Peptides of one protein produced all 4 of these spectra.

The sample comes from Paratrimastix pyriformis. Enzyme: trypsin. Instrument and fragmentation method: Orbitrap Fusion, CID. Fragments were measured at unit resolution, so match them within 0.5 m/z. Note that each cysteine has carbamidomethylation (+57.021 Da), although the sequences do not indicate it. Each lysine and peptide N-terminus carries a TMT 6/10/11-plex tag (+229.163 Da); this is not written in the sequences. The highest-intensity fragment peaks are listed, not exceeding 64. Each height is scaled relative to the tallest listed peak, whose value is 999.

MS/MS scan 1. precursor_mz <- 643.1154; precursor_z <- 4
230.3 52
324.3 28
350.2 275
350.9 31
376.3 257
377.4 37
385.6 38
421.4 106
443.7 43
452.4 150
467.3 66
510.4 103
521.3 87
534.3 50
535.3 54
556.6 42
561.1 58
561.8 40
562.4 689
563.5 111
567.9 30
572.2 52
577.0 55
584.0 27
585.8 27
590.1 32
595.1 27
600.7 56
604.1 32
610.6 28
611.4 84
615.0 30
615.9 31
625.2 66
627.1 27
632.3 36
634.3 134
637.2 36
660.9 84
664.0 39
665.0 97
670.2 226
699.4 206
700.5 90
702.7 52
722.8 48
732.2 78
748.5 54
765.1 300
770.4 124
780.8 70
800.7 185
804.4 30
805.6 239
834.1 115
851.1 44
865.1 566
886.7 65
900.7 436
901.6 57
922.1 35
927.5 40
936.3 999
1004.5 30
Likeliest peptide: PHAIVRPTVQAEAEAAHWK
Posterior probability: 99%
Marked peaks: [(350.2, "y3^2"), (376.3, "y1"), (377.4, "y1 iso1"), (421.4, "y5^2"), (452.4, "b6^2"), (510.4, "b12^3"), (521.3, "y7^2"), (535.3, "b3"), (562.4, "y2"), (563.5, "y2 iso1"), (665.0, "b10^2"), (670.2, "b17^3"), (699.4, "y3"), (765.1, "b12^2"), (770.4, "y4"), (800.7, "b13^2"), (834.1, "y13^2"), (865.1, "b14^2"), (900.7, "b15^2"), (936.3, "b16^2"), (1004.5, "b17^2")]

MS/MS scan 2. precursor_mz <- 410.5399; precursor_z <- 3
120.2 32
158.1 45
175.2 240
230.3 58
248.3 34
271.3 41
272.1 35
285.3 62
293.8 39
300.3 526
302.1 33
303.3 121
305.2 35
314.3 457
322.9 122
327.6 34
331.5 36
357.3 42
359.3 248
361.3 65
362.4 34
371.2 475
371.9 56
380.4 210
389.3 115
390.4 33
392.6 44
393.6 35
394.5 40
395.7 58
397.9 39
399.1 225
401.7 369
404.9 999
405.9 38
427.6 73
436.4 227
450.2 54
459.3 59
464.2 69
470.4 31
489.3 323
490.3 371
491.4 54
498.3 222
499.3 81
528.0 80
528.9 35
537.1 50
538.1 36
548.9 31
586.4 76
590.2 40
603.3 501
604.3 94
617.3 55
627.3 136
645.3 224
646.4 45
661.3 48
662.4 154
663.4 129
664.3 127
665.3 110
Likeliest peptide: EMHNWQR
Posterior probability: 99%
Marked peaks: [(158.1, "y1-NH3"), (175.2, "y1"), (302.1, "y4^2"), (303.3, "y2"), (314.3, "b3^2"), (359.3, "b1"), (371.2, "b4^2 or y5^2"), (404.9, "p-H2O^3"), (436.4, "y6^2"), (464.2, "b5^2"), (489.3, "y3"), (490.3, "b2"), (491.4, "b2 iso1"), (603.3, "y4"), (604.3, "y4 iso1"), (627.3, "b3")]

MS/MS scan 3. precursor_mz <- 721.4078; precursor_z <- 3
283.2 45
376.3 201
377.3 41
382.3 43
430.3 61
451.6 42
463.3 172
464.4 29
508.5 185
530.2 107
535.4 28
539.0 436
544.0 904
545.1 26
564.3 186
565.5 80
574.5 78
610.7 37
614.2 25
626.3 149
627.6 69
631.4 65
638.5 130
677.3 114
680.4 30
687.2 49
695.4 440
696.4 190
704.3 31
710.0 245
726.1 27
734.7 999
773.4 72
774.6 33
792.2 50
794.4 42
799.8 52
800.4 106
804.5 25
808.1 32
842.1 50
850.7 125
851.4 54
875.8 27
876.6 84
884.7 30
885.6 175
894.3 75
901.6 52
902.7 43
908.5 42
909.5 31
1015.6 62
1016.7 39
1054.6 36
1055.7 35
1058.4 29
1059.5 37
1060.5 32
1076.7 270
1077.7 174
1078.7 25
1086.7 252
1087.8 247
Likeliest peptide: SLPVFQNAPANVMTSK
Posterior probability: 99%
Marked peaks: [(376.3, "y1"), (377.3, "y1 iso1"), (430.3, "b2"), (463.3, "y2"), (464.4, "y2 iso1"), (508.5, "b7^2"), (530.2, "y8-H2O^2 or y8-NH3^2"), (539.0, "y8^2"), (544.0, "b8^2"), (564.3, "y3"), (574.5, "y9^2"), (626.3, "b4"), (631.4, "y10^2"), (677.3, "y4-H2O"), (695.4, "y4"), (696.4, "y4 iso1"), (734.7, "b12^2"), (773.4, "b5"), (794.4, "y5"), (850.7, "b14^2"), (901.6, "b6"), (908.5, "y6"), (909.5, "y6 iso1"), (1015.6, "b7"), (1016.7, "b7 iso1"), (1076.7, "y8"), (1077.7, "y8 iso1"), (1086.7, "b8")]

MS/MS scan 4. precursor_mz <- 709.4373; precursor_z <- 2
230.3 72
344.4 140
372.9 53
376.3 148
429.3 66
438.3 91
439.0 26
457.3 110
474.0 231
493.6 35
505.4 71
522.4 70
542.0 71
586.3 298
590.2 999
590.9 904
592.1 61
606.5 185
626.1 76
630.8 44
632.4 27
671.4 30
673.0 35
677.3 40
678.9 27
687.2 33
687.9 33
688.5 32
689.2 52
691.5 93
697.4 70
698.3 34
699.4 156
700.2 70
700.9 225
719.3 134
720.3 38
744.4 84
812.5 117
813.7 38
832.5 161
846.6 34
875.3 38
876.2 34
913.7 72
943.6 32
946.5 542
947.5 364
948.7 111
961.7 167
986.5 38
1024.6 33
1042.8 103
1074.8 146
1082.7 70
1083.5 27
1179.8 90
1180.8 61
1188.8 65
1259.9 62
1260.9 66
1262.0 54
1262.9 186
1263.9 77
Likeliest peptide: NIELLTEK
Posterior probability: 99%
Marked peaks: [(344.4, "b1"), (376.3, "y1"), (429.3, "a2"), (457.3, "b2"), (505.4, "y2"), (586.3, "b3"), (606.5, "y3"), (699.4, "b4"), (719.3, "y4"), (720.3, "y4 iso1"), (812.5, "b5"), (813.7, "b5 iso1"), (832.5, "y5"), (913.7, "b6"), (943.6, "y6-H2O"), (961.7, "y6"), (1024.6, "b7-H2O"), (1042.8, "b7"), (1074.8, "y7")]

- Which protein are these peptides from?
  dihydropyrimidine dehydrogenase (NADP(+)) (PAPYR_7651, A0ABQ8UI72).

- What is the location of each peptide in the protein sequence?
  PHAIVRPTVQAEAEAAHWK (27-45), SLPVFQNAPANVMTSK (283-298), EMHNWQR (396-402), NIELLTEK (594-601).

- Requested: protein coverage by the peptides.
  5% of the protein: 50 of 1017 residues.